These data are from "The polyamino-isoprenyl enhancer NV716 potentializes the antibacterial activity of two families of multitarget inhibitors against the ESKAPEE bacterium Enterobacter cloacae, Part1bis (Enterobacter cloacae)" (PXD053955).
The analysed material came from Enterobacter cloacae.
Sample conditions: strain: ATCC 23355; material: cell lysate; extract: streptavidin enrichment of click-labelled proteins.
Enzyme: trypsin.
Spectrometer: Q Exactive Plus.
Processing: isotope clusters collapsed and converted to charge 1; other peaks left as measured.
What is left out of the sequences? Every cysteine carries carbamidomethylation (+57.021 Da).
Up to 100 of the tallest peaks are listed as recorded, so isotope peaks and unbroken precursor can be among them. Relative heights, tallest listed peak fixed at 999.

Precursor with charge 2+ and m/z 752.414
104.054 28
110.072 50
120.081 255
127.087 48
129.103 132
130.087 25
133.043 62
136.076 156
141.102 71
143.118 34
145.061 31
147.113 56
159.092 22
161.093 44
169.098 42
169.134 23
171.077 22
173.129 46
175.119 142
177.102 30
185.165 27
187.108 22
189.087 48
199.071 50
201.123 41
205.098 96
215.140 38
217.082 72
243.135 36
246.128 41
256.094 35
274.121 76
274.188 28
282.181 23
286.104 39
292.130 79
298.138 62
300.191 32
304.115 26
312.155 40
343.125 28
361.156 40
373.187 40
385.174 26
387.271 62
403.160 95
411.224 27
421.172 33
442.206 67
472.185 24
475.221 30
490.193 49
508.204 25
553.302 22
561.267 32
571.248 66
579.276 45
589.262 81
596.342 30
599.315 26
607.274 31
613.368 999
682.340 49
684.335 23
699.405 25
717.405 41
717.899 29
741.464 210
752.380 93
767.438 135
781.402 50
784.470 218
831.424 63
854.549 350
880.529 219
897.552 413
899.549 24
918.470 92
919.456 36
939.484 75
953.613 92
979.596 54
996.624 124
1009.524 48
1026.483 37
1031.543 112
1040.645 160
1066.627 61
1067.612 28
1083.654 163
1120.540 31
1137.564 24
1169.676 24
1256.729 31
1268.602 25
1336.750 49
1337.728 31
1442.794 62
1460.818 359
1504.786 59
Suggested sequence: FGSESVLK[Carbamyl]PEIVR
How sure: 0.90
Calculated monoisotopic mass: 1502.8093 Da
Explained intensity: 51%
Backbone bonds with an ion: 10 of 12
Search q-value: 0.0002
Precursor neutral mass: 1502.813 Da
Annotation:
120.081,imm F
145.061,GS internal
169.098,SV-H2O internal
175.119,y1
177.102,a2
187.108,SV internal
189.087,SE-CO internal
199.071,SE-H2O internal
205.098,b2
215.140,EI-CO internal
217.082,SE internal
243.135,EI internal
274.121,b3-H2O
274.188,y2
282.181,SVL-H2O internal
286.104,SES-H2O internal
292.130,b3
300.191,SVL internal
304.115,SES internal
387.271,y3
403.160,b4-H2O
421.172,b4
490.193,b5-H2O
508.204,b5
579.276,a6
589.262,b6-H2O
596.342,y5-NH3
607.274,b6
613.368,y5
767.438,y6-NH3
784.470,y6
880.529,y7-NH3
897.552,y7
979.596,y8-NH3
996.624,y8
1066.627,y9-NH3
1083.654,y9